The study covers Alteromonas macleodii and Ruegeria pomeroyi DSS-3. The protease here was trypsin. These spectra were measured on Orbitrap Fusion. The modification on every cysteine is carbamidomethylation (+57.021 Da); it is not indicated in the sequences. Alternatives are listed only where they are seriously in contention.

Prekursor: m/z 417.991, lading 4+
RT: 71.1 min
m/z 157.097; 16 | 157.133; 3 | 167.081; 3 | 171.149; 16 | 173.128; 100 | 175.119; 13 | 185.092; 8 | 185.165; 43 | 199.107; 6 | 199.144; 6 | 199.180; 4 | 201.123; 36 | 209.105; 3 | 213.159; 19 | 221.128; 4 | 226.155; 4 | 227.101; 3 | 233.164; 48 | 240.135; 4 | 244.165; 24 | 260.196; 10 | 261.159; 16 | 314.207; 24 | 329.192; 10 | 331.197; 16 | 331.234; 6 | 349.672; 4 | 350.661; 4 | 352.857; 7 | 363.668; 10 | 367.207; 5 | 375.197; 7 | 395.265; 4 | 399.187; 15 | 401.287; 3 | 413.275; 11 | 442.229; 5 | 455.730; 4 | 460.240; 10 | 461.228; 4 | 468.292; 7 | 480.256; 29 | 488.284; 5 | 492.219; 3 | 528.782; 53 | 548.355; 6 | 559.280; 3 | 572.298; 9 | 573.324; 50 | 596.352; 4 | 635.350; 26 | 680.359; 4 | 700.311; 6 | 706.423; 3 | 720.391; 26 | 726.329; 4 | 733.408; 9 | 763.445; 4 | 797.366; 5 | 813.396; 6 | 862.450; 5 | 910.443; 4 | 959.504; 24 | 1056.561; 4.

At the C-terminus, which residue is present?
The residue is lysine (K).

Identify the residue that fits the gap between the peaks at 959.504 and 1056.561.
That is a gap of 97.057, so it matches proline (P) (residue mass 97.053).

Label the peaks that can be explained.
157.097 internal-SP-CO, 167.081 internal-SP-H2O, 173.128 a2, 185.092 internal-SP, 185.165 internal-IV-CO, 199.107 internal-PE-CO, 201.123 b2, 209.105 internal-HA, 213.159 internal-IV, 227.101 internal-PE, 260.196 y2, 314.207 b3, 331.234 y3, 352.857 y9 3+, 367.207 y6 2+, 395.265 b4-H2O, 413.275 b4, 468.292 y4, 480.256 y8 2+, 492.219 internal-PEHQ, 528.782 y9 2+, 572.298 y10 2+, 596.352 y5, 700.311 internal-PEHQHA, 726.329 internal-PPEHQH, 733.408 y6, 862.450 y7, 959.504 y8, 1056.561 y9

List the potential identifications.
* SIIVLSPPEHQHALK (99%)
Looks chimeric with: AGGTFILR [z=2] - 175.119 y1, 401.287 y3, 548.355 y4, 706.423 y6, 763.445 y7